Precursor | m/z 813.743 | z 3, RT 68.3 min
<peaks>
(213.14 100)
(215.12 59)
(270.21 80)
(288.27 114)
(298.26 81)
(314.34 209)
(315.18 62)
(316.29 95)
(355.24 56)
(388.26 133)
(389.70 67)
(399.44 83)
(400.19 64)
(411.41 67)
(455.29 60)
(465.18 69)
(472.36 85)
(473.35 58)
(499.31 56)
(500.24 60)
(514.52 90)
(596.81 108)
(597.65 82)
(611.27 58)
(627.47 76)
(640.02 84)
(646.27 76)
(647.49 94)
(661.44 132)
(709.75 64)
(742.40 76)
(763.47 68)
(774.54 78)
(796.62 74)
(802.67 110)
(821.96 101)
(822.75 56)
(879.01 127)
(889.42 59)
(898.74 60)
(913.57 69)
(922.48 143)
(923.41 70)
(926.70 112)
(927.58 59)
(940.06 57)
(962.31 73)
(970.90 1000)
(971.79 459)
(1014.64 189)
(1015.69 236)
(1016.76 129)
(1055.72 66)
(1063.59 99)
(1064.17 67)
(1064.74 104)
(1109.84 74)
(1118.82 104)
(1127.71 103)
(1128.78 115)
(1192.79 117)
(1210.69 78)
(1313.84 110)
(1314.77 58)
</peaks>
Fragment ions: 388.26 (y4); 802.67 (y7); 1014.64 (y9); 1127.71 (y10); 1313.84 (y11); 821.96 (y14(2+)); 970.90 (y17(2+)); 647.49 (y17(3+)); 1063.59 (y18(2+)); 314.34 (b3); 399.44 (b7(2+)); 898.74 (b8); 1118.82 (b19(2+)); 472.36 (a4); 1314.77 (y11+i)
Putative peptide: ALEWPSLTVEWLPDREEPSGK
Reliability: 0.99
Not ruled out: nothing close
Modifications: none
Theoretical neutral mass: 2438.2118 Da
Explained intensity: 36%
Cleavages seen: 10 of 20
Protein match: Histone-binding protein MSI1 (MSI1, O22467)
Protein positions: 39-59
Taxon: Arabidopsis thaliana
Termini: one end was not made by the enzyme
Stretches of unproven order: A1-E3, P5-L7, V9-E10, P13-D14, R15-E17, P18-S19, G20-K21

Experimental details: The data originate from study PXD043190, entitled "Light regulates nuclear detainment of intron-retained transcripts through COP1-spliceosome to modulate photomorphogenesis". Source species: Arabidopsis thaliana. Conditions of this sample: genotype: DCS4 overexpression (Flag tag); treatment: immunoprecipitation bait DCS4 (Flag tag). Cleaved with trypsin. MS/MS on Orbitrap Fusion, fragmentation by HCD. Expect fragment mass errors of up to 0.5 m/z.